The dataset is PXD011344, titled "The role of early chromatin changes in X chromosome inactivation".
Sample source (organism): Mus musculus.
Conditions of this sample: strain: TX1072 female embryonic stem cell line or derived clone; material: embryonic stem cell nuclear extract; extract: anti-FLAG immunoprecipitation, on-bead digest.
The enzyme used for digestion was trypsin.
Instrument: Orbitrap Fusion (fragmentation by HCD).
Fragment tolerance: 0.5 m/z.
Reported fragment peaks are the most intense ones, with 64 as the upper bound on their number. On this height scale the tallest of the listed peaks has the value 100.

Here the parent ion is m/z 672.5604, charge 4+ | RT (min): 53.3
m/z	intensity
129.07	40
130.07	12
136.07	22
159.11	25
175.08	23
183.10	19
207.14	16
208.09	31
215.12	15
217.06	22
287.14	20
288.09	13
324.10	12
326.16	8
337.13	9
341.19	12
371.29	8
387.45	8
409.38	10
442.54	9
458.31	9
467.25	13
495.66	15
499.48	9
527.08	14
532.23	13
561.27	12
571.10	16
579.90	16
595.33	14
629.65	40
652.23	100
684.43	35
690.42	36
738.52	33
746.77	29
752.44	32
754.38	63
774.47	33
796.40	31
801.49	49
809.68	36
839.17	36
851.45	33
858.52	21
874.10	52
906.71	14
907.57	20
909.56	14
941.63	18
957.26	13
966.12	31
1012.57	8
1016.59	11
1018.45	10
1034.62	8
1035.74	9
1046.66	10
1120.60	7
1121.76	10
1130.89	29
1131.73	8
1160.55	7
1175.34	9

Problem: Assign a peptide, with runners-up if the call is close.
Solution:
- [Acetyl]-MLFWHTQPEHYNQHNSGSYLR (confidence 99%)

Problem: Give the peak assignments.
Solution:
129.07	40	?
130.07	12	?
136.07	22	imm Y
159.11	25	imm W
175.08	23	y1
183.10	19	?
207.14	16	?
208.09	31	?
215.12	15	?
217.06	22	?
287.14	20	b2
288.09	13	?
324.10	12	?
326.16	8	?
337.13	9	?
341.19	12	?
371.29	8	?
387.45	8	?
409.38	10	?
442.54	9	?
458.31	9	?
467.25	13	y8++
495.66	15	?
499.48	9	?
527.08	14	?
532.23	13	?
561.27	12	?
571.10	16	?
579.90	16	?
595.33	14	y5
629.65	40	?
652.23	100	?
684.43	35	?
690.42	36	y17+++
738.52	33	y12++
746.77	29	?
752.44	32	y18+++
754.38	63	?
774.47	33	?
796.40	31	y7
801.49	49	?
809.68	36	?
839.17	36	?
851.45	33	y14++
858.52	21	b6
874.10	52	?
906.71	14	?
907.57	20	?
909.56	14	?
941.63	18	?
957.26	13	?
966.12	31	y16++
1012.57	8	?
1016.59	11	?
1018.45	10	?
1034.62	8	y17++
1035.74	9	?
1046.66	10	?
1120.60	7	?
1121.76	10	?
1130.89	29	?
1131.73	8	?
1160.55	7	?
1175.34	9	?